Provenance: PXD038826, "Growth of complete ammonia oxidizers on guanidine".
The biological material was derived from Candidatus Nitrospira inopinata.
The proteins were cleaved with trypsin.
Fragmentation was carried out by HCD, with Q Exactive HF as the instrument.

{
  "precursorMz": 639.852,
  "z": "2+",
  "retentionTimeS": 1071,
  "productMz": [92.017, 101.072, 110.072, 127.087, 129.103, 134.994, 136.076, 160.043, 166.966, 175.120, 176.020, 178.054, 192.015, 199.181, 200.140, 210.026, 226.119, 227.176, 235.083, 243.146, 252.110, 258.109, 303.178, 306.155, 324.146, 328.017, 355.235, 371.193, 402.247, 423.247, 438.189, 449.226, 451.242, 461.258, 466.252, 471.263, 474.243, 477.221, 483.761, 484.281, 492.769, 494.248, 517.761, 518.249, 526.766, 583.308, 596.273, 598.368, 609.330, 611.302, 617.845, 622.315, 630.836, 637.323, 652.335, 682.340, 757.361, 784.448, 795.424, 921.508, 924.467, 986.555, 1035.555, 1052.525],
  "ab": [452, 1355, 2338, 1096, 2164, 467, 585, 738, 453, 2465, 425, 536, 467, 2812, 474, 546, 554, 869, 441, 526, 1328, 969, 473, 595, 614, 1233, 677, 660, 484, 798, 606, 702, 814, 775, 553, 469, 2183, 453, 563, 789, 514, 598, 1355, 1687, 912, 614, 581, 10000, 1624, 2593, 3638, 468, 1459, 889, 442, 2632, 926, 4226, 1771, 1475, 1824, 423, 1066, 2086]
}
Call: LIQELAHGAGNR
Probability: 0.99
Theoretical neutral mass: 1277.6840 Da
Intensity explained: 38%
Bonds covered: 8 of 11
Order not fixed by the main ion series: G8-N11
Peak labels: {"101.07": "immonium Q", "110.07": "immonium H", "175.12": "y1", "199.18": "a2", "227.18": "b2", "306.16": "y6^2", "355.24": "b3", "371.19": "internal-IQE", "474.24": "y5", "484.28": "b4", "517.76": "y10-H2O^2", "518.25": "y10-NH3^2", "526.77": "y10^2", "583.31": "y11^2", "611.30": "y6", "682.34": "y7", "795.42": "y8", "924.47": "y9", "1052.53": "y10"}